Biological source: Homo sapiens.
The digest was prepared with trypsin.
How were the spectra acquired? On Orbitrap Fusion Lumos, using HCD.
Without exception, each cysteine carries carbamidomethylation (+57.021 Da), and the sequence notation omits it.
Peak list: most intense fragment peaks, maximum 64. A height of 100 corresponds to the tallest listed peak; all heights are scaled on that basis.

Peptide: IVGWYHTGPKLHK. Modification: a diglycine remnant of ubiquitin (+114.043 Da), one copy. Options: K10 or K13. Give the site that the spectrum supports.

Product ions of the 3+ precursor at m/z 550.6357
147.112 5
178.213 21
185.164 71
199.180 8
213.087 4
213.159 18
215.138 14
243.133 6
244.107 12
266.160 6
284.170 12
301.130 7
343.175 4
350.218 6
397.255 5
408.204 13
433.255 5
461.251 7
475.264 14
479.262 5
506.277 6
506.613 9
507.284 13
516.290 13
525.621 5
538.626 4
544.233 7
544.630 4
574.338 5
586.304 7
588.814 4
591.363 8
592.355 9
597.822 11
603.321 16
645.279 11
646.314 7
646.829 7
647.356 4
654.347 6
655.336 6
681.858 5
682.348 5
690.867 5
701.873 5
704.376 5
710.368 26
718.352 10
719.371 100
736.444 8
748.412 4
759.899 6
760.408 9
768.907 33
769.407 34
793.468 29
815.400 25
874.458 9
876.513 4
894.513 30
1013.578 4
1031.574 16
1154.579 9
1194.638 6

The modified site is K10, giving IVGWYHTGPK(+114.04)LHK. K10, not K13, is consistent with y1 at 147.112, y2 at 284.170 and y3 at 397.255.

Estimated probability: 99%
What each peak is: y1 +K = 147.112; y2 +H = 284.170; y3 +L = 397.255; y5 +PK(+114.04) = 736.444; y6 +G = 793.468; y7 +T = 894.513; y8 +H = 1031.574; y8^2+ = 516.290; y9 +Y = 1194.638; y9^2+ = 597.822; y10^2+ +W = 690.867; y11^2+ +G = 719.371; y12^2+ +V = 768.907; b2 +IV = 213.159; y2-H2O = 266.160; y8-H2O^2+ = 507.284; y9-H2O^2+ = 588.814; y10-H2O^2+ = 681.858; y10-NH3^2+ = 682.348; y11-H2O^2+ = 710.368; y12-H2O^2+ = 759.899; a2 = 185.164; parent-H2O^3+ = 544.630; internal-GW = 244.107; internal-YH = 301.130; internal-VGW = 343.175; internal-GWYH = 544.233; y12^2+ isotope = 769.407